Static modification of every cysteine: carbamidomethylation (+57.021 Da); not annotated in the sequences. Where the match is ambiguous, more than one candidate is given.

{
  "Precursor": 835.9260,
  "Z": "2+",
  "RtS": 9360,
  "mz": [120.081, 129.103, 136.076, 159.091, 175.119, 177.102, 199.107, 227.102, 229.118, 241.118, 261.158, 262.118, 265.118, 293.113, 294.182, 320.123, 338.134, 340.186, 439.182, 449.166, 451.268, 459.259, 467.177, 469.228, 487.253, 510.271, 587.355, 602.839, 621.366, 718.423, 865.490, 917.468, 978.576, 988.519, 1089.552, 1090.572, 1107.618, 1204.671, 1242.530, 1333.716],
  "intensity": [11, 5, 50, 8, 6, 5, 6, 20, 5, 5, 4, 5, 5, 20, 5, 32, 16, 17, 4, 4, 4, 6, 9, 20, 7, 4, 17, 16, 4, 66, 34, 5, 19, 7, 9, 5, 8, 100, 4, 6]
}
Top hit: SSYEPELFPGLIYR (very high)
Modified residues: none
Precursor mass error: +1.4 ppm
Measured neutral mass: 1669.837 Da
Residues whose order the peaks leave open: S1-Y3, G10-L11, I12-Y13
Marked peaks:
120.08,Imm-F
136.08,Imm-Y
175.12,y1
199.11,EP-CO internal
227.10,EP internal
261.16,LF internal
265.12,YE-CO internal
293.11,YE internal
320.12,b3-H2O
338.13,b3
340.19,PEL internal
439.18,a4
449.17,b4-H2O
451.27,y3
467.18,b4
469.23,EPEL internal
487.25,PELF internal
602.84,y10^2
621.37,y5
718.42,y6
865.49,y7
978.58,y8
1107.62,y9
1204.67,y10
1333.72,y11

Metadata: Species: Homo sapiens. The sample: strain: LoVo. Fragmentation = HCD.